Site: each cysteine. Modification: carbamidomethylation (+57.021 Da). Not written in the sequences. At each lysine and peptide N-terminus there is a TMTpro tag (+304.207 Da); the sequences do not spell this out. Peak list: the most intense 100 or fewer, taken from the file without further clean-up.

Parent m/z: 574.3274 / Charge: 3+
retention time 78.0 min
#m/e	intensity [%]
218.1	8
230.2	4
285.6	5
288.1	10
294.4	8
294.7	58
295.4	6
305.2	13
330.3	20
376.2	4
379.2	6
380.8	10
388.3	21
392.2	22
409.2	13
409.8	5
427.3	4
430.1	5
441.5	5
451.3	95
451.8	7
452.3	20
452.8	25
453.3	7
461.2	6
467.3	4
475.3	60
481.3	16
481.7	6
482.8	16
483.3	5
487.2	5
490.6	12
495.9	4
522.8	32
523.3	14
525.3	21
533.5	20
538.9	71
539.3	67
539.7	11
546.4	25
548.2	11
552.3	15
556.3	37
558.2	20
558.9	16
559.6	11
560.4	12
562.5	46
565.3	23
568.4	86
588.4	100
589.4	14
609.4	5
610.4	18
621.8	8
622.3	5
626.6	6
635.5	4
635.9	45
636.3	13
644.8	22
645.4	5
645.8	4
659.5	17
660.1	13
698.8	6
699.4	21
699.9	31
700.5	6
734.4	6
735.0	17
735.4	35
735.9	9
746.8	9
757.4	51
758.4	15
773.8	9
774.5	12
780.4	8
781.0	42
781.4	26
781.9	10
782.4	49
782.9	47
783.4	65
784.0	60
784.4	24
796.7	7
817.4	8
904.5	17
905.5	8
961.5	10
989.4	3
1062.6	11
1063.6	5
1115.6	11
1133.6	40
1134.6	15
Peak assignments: 451.3 y1 +K | 588.4 y2 +H | 294.7 y2++ | 659.5 y3 +A | 330.3 y3++ | 380.8 y4++ +T | 817.4 y5 +G | 409.2 y5++ | 482.8 y6++ +F | 556.3 y7++ +F | 635.5 y9++ +SA | 539.3 b2 +FS | 610.4 b3 +A | 757.4 b4 +F | 904.5 b5 +F | 452.8 b5++ | 961.5 b6 +G | 481.3 b6++ | 1062.6 b7 +T | 1133.6 b8 +A | 522.8 b7-H2O++ | 1115.6 b8-H2O | 568.4 precursor-H2O+++ | 589.4 y2 M+1 | 758.4 b4 M+1 | 905.5 b5 M+1 | 1063.6 b7 M+1 | 1134.6 b8 M+1
Proposed sequence: FSAFFGTAHK - 99%
Modifications: only the fixed ones
Formula: C70[13C]14H123N15[15N]4O19
Error: +0.6 ppm
Intensity explained: 40%
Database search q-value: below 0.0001
From protein: L-fuco-beta-pyranose dehydrogenase (KY5_5827, A0A291QHC6)
Residues: 372-381
Species: Streptomyces formicae
Precursor neutral mass: 1719.960 Da
Residues the ladder does not order: none

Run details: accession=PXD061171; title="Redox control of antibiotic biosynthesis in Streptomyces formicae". Species of origin: Streptomyces formicae. Conditions of this sample: material: whole-cell biomass; medium: SFM agar; time: 5 days growth. Protease used: trypsin. How were the spectra acquired? On Orbitrap Eclipse, using CID. MS2 resolution: low (0.5 m/z tolerance).